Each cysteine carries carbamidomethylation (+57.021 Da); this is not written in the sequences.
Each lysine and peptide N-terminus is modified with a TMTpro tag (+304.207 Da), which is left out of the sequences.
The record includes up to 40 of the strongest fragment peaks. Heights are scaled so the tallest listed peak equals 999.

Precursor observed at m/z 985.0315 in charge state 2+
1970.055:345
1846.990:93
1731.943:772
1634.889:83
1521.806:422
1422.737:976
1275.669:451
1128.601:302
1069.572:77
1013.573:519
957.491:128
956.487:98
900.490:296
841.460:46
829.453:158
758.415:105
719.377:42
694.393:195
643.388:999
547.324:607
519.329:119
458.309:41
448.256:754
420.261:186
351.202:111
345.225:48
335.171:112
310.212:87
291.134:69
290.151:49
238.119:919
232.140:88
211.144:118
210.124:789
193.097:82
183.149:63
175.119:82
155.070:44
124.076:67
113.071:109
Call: LEESHLDFDQK
Estimated confidence: uncertain, 45%
Competing matches: another sequence or form [uncertain, 55%]
Precursor neutral mass: 1968.048 Da
Ions assigned:
694.393 → y3
841.460 → y4
900.490 → b5
956.487 → y5
1013.573 → b6
1069.572 → y6
1128.601 → b7
1275.669 → b8
1422.737 → y9

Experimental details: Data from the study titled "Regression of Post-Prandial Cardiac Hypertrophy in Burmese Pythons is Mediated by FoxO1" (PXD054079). The sample material stems from Python bivittatus. Sample details: material: heart ventricle tissue; mixed: pooled feeding timepoints (TMT multiplex). The digestion used trypsin. Spectra from Q Exactive HF-X. The peak lists were processed by MaxQuant, which moves fragments of known charge to their 1+ m/z.